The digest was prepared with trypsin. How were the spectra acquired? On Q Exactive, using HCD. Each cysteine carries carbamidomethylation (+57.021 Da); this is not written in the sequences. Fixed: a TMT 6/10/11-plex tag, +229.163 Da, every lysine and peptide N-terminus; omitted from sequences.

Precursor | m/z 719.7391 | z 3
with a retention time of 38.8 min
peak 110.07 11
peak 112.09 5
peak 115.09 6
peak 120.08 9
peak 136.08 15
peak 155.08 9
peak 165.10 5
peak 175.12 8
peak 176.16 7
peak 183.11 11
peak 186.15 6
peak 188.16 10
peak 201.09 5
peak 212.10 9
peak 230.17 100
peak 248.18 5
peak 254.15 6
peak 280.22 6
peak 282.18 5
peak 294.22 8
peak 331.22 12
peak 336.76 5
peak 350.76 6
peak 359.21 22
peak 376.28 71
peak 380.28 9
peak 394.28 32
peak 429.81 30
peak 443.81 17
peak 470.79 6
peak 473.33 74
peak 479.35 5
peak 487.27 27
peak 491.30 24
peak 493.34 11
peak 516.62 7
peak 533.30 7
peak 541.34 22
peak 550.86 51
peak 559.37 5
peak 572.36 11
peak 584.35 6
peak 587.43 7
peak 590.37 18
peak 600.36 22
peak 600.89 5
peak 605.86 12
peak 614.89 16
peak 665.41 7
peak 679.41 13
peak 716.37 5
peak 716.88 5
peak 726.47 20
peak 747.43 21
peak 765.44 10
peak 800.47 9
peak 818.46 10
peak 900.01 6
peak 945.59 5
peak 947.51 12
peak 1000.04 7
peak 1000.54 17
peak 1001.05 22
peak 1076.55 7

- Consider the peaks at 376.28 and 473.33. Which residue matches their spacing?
  Gap 97.05: proline (P), residue mass 97.05.

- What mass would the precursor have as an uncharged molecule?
  Take the m/z, subtract 1.00728, multiply what remains by 3, and you get 2156.195 Da.

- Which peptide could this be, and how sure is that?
  EQLFAEEAGARPGVPK
ID confidence: 90%
Not ruled out: none found

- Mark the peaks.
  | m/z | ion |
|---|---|
| 376.28 | y1+ |
| 473.33 | y2+ |
| 726.47 | y5+ |
| 541.34 | y9++ |
| 605.86 | y10++ |
| 900.01 | y15++ |
| 359.21 | b1+ |
| 487.27 | b2+ |
| 600.36 | b3+ |
| 747.43 | b4+ |
| 818.46 | b5+ |
| 947.51 | b6+ |
| 1076.55 | b7+ |
| 716.37 | b11++ |
| 331.22 | a1+ |
| 572.36 | a3+ |
| 254.15 | internal PGV |
| 112.09 | imm(R-NH3) |
| 120.08 | imm(F) |
| 230.17 | cleaved tag |
| 716.88 | b11++ M+1 |